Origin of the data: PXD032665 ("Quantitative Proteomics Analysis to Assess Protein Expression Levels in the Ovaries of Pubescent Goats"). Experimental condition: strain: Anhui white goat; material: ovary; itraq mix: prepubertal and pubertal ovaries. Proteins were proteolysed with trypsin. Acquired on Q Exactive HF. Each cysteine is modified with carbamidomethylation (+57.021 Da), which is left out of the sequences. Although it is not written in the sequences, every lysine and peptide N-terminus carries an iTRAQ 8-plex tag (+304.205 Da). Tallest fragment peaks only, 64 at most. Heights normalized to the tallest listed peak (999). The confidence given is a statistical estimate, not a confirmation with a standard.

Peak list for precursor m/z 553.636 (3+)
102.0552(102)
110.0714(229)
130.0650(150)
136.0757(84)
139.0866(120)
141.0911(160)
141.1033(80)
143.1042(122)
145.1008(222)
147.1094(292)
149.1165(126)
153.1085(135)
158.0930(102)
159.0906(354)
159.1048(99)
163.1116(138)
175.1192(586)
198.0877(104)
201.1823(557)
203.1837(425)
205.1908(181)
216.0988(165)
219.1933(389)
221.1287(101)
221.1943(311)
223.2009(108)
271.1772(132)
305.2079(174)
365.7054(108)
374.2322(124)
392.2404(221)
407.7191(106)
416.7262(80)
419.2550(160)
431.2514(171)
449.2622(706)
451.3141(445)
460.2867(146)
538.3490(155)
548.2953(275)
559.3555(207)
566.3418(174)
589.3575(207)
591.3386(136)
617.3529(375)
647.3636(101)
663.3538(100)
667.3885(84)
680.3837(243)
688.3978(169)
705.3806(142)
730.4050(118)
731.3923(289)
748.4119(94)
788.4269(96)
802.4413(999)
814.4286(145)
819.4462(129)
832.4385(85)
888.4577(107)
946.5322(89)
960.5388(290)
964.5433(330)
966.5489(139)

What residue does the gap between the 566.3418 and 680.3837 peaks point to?
The spacing of 114.0419 matches asparagine (N), whose residue mass is 114.0429.

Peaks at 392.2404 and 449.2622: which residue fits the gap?
Observed difference: 57.0218. Matching residue: glycine (G). Residue mass: 57.0215.

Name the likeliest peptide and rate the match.
SGPANTFNDK (0.99)

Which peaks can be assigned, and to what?
449.2622 (b2), 451.3141 (y1), 617.3529 (b4), 731.3923 (b5), 680.3837 (y3), 392.2404 (b1), 589.3575 (a4), 305.2079 (tag ion), 566.3418 (y2), 431.2514 (b2-H2O), 814.4286 (b6-H2O), 663.3538 (y3-NH3), 832.4385 (b6)

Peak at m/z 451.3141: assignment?
mz=451.3141; ion=y1; description=the last residue (K), charge 1+